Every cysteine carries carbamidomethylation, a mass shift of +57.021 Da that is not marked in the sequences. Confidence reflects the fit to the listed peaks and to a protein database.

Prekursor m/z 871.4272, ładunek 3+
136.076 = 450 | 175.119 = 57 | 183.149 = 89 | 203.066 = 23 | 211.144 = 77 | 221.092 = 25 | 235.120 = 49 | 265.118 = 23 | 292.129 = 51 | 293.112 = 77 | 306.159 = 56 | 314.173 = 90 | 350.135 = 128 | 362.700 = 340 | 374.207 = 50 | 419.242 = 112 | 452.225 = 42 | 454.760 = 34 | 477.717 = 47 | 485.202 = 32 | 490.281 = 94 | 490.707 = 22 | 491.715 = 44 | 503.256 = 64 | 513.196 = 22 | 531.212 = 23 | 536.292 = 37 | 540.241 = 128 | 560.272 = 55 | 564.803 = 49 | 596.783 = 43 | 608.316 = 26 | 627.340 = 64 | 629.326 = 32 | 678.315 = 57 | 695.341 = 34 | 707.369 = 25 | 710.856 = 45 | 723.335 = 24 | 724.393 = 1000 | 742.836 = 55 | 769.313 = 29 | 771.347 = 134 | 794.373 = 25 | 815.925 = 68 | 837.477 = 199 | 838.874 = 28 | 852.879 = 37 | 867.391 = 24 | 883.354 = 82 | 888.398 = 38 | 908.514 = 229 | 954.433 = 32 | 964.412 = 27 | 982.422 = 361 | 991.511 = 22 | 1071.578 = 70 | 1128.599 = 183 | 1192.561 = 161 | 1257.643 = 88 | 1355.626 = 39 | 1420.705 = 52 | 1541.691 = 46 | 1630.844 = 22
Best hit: LVERLGAGQFGEVWMGYYNGHTK
Probability: 60%
Measured neutral mass: 2611.260 Da
Peak identities:
136.076 = 450 <Imm-Y> | 175.119 = 57 <?> | 183.149 = 89 <?> | 203.066 = 23 <?> | 211.144 = 77 <?> | 221.092 = 25 <?> | 235.120 = 49 <?> | 265.118 = 23 <?> | 292.129 = 51 <?> | 293.112 = 77 <?> | 306.159 = 56 <?> | 314.173 = 90 <?> | 350.135 = 128 <?> | 362.700 = 340 <?> | 374.207 = 50 <?> | 419.242 = 112 <?> | 452.225 = 42 <?> | 454.760 = 34 <?> | 477.717 = 47 <?> | 485.202 = 32 <?> | 490.281 = 94 <?> | 490.707 = 22 <?> | 491.715 = 44 <?> | 503.256 = 64 <?> | 513.196 = 22 <?> | 531.212 = 23 <?> | 536.292 = 37 <b10^2> | 540.241 = 128 <?> | 560.272 = 55 <?> | 564.803 = 49 <b11^2> | 596.783 = 43 <?> | 608.316 = 26 <?> | 627.340 = 64 <?> | 629.326 = 32 <b12^2> | 678.315 = 57 <y11^2> | 695.341 = 34 <?> | 707.369 = 25 <?> | 710.856 = 45 <?> | 723.335 = 24 <?> | 724.393 = 1000 <?> | 742.836 = 55 <y12^2> | 769.313 = 29 <?> | 771.347 = 134 <y13^2> | 794.373 = 25 <?> | 815.925 = 68 <?> | 837.477 = 199 <?> | 838.874 = 28 <?> | 852.879 = 37 <?> | 867.391 = 24 <?> | 883.354 = 82 <?> | 888.398 = 38 <?> | 908.514 = 229 <?> | 954.433 = 32 <?> | 964.412 = 27 <y17-NH3^2> | 982.422 = 361 <?> | 991.511 = 22 <?> | 1071.578 = 70 <b10> | 1128.599 = 183 <b11> | 1192.561 = 161 <?> | 1257.643 = 88 <b12> | 1355.626 = 39 <y11> | 1420.705 = 52 <?> | 1541.691 = 46 <y13> | 1630.844 = 22 <?>

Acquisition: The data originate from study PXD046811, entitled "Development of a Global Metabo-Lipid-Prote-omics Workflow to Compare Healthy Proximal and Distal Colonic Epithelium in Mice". The sample is from Mus musculus. Proximal and distal colonic epithelium of healthy wild-type mice were compared using a combined metabolomics, lipidomics and proteomics workflow. Each colon region was sampled from four mice in three biopsies each. The proteomics data are label-free. The proteins were cleaved with trypsin. The measurements used Q Exactive HF-X as the mass spectrometer and HCD for fragmentation.